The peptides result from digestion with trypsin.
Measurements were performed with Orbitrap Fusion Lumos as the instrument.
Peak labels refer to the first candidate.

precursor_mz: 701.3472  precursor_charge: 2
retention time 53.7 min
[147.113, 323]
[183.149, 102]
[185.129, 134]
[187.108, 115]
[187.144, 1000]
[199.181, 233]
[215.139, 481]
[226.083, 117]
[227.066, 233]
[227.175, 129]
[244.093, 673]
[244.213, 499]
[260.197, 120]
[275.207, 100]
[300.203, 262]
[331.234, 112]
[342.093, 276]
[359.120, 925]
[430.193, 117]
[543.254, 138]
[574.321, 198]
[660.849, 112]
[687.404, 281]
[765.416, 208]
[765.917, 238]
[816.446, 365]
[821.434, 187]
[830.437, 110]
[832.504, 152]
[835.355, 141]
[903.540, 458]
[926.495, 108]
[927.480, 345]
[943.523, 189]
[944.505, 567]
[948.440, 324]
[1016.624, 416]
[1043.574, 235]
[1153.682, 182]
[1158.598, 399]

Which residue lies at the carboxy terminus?
Lysine [K].

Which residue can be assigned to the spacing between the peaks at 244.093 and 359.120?
Gap: 115.027 | Match: aspartate (D) | Residue mass: 115.027

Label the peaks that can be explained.
147.113 -> y1, 185.129 -> int AL, 226.083 -> b2-H2O, 227.066 -> b2-NH3, 244.093 -> b2, 260.197 -> y2, 331.234 -> y3, 342.093 -> b3-NH3, 359.120 -> b3, 574.321 -> y5, 687.404 -> y6, 816.446 -> y7, 926.495 -> y8-H2O, 927.480 -> y8-NH3, 944.505 -> y8, 1043.574 -> y9, 1158.598 -> y10

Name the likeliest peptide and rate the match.
DQDVQELNEALK
Conf.: 99%
Other candidates: none

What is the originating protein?
Pescadillo homolog (EHI_009860, C4M0Q1), residues 285 to 296.

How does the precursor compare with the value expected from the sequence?
Compared with the calculated m/z (701.3464), the error amounts to +1.1 ppm.

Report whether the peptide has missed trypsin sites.
Zero missed sites.

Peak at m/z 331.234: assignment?
m/z 331.234 is due to y3, that is, the last 3 residues (ALK), charge 1+.